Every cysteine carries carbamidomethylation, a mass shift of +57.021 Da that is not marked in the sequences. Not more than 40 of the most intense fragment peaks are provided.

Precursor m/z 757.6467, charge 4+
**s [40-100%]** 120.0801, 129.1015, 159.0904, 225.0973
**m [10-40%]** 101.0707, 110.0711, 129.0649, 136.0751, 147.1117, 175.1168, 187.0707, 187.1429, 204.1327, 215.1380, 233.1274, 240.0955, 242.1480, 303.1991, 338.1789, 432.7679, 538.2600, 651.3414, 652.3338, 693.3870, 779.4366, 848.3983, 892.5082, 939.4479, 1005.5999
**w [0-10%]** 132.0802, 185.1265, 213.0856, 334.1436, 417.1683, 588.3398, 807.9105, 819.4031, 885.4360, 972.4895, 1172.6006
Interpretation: IKSHIAEILQQEGFITGWKTEDAEVGK (highly likely)
Modified residues: none
Elemental formula: C136H215N35O43
Protein: Small ribosomal subunit protein uS8 (rpsH, P49399)
Protein positions: 32-58
Species: Streptomyces coelicolor
Measured neutral mass: 3026.558 Da
Stretches of unproven order: I1-E7, Q10-E12, G13-K19, T20-E24
Peak assignments: y1-H2O 129.10, F immonium 120.08, W immonium 159.09, y2 204.13, int SHI 338.18, b8 892.51, Q immonium 101.07, b7 779.44, y17-NH3++ 939.45, H immonium 110.07, y1 147.11, b9 1005.60, y3 303.20, y8 848.40, y15++ 819.40

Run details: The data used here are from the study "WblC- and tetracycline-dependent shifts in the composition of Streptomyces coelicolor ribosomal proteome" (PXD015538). The sample under study is from Streptomyces coelicolor A3(2). Sample details: strain: A3(2); material: 70S ribosome fraction; genotype: wild type; treatment: untreated. Digestion of the proteins employed trypsin. Fragment spectra were generated by HCD and measured on Q Exactive.